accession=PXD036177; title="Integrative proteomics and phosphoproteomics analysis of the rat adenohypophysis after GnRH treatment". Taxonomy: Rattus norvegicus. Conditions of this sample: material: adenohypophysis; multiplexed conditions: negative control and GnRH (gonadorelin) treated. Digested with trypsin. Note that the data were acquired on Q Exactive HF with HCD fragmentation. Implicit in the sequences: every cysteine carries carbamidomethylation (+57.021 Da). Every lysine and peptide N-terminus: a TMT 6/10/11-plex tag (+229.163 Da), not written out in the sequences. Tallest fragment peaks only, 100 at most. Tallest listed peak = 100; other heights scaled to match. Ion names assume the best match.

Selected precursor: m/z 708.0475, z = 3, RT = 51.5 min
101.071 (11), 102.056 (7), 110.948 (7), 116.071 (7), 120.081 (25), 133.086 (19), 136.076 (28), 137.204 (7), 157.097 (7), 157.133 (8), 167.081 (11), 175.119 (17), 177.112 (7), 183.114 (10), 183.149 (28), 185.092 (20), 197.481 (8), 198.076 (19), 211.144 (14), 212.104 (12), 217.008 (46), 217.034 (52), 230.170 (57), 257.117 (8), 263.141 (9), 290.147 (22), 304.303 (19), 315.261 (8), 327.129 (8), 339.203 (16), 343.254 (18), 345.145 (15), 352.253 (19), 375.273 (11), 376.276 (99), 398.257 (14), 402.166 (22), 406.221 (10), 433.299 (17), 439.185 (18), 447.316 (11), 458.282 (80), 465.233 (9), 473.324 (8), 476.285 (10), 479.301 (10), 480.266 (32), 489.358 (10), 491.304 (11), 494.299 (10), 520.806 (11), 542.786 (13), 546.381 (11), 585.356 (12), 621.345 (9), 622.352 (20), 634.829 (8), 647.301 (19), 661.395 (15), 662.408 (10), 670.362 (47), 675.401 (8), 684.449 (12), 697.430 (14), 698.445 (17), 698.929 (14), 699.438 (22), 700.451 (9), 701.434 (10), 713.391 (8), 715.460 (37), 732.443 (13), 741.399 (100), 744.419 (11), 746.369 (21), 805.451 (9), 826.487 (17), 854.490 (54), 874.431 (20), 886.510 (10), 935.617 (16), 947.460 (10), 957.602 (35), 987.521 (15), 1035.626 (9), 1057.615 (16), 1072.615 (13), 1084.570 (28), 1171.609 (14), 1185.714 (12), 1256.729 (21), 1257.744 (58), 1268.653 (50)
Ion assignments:
175.119  y1 +R
290.147  y2 +D
647.301  y5 +IED
746.369  y6 +V
874.431  y7 +Q
987.521  y8 +I
1084.570  y9 +P
542.786  y9²⁺
1171.609  y10 +S
1268.653  y11 +P
634.829  y11²⁺
343.254  b1 +I
458.282  b2 +D
670.362  b4 +PD
741.399  b5 +A
854.490  b6 +I
315.261  a1
826.487  a6
339.203  internal-PIQ
101.071  immonium Q
102.056  immonium E
230.170  intact tag
Putative peptide: IDPDAIPSPIQVIEDDR
Confidence: 0.50
Competing matches: LDPDAIPSPIQVIEDDR (0.50)